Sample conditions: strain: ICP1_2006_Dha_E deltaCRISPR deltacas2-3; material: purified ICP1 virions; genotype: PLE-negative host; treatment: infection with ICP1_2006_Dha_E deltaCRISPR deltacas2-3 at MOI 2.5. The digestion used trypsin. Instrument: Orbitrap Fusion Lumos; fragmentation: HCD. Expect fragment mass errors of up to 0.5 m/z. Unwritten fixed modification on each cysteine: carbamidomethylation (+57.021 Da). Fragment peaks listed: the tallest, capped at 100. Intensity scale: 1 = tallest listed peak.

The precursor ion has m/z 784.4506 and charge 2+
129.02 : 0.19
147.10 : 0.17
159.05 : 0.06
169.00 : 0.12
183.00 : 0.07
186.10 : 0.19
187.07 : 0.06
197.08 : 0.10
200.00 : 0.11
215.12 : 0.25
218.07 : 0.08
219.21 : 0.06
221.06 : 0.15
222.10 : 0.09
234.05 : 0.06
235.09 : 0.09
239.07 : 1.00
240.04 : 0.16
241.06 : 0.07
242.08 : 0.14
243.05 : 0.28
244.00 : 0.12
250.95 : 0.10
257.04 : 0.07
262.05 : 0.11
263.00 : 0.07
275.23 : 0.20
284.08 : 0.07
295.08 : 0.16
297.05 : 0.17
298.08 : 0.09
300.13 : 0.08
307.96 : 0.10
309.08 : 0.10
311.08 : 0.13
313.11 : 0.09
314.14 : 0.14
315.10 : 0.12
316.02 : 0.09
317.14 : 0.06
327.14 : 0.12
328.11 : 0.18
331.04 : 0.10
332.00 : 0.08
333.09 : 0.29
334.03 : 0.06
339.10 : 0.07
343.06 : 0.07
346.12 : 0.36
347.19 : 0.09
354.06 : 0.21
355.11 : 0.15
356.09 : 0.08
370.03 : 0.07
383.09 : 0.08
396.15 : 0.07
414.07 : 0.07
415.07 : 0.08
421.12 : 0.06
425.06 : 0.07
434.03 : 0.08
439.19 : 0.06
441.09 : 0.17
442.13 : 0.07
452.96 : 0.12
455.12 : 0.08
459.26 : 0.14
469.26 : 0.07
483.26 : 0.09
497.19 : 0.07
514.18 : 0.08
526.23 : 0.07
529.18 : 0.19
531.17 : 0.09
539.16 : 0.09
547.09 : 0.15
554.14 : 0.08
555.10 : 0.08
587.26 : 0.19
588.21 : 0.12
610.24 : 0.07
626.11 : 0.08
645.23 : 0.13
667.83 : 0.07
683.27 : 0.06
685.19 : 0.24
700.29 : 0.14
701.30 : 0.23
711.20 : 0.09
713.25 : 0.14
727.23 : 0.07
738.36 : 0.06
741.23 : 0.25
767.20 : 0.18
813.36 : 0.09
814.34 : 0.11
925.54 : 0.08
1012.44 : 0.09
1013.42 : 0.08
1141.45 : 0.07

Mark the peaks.
y1 147.10
y2 218.07
y3 275.23
y4 346.12
y5 459.26
y7 587.26
y8 700.29
y9 813.36
y11 1012.44
b2 243.05
b3 300.13
y1-H2O 129.02
y2-H2O 200.00
y3-H2O 257.04
y4-H2O 328.11
y8-NH3 683.27
b5-NH3 539.16
b6-NH3 610.24
b7-NH3 738.36
a2 215.12
a7 727.23

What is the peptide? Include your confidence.
LEGQQAQILGAIAGAK - near certain, 99%

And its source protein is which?
Fructose-bisphosphate aldolase (VC_0478, Q9KUN7, Vibrio cholerae), residues 76 to 91.

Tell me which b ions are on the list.
b2 and b3.

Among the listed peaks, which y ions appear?
y1, y2, y3, y4, y5, y7, y8, y9 and y11.

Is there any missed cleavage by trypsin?
None were missed.